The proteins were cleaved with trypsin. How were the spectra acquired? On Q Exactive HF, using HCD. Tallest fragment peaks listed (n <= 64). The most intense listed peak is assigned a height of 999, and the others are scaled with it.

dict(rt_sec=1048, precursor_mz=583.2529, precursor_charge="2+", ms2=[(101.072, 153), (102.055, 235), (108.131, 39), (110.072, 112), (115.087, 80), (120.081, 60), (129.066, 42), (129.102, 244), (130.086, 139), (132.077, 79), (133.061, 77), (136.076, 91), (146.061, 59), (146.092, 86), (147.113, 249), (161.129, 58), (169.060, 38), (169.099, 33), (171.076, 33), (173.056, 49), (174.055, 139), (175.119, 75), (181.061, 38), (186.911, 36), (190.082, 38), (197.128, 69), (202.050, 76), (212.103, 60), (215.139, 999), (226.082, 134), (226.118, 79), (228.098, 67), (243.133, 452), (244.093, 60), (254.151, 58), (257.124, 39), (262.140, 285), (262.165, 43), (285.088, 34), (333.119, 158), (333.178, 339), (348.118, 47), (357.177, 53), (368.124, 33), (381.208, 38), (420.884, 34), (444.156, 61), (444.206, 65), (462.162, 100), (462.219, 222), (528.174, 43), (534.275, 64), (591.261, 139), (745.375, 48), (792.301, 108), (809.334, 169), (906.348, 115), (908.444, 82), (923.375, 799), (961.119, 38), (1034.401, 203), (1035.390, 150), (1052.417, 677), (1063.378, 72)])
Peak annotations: 147.11 y1 +K, 262.14 y2 +D, 333.18 y3 +A, 462.22 y4 +E, 591.26 y5 +E, 809.33 y6 +W(diox), 923.38 y7 +N, 1052.42 y8 +E, 243.13 b2 +IE, 357.18 b3 +N, 129.10 y1-H2O, 130.09 y1-NH3, 444.21 y4-H2O, 792.30 y6-NH3, 906.35 y7-NH3, 1034.40 y8-H2O, 1035.39 y8-NH3, 215.14 a2, 226.08 int. EN-H2O, 244.09 int. EN, 333.12 int. NW(diox), 348.12 int. W(diox)E, 462.16 int. ENW(diox), 102.06 E immonium
Peptide: IENW(diox)EEADK (0.90)
PTMs: dioxidation on W4
Bond coverage: 8 of 8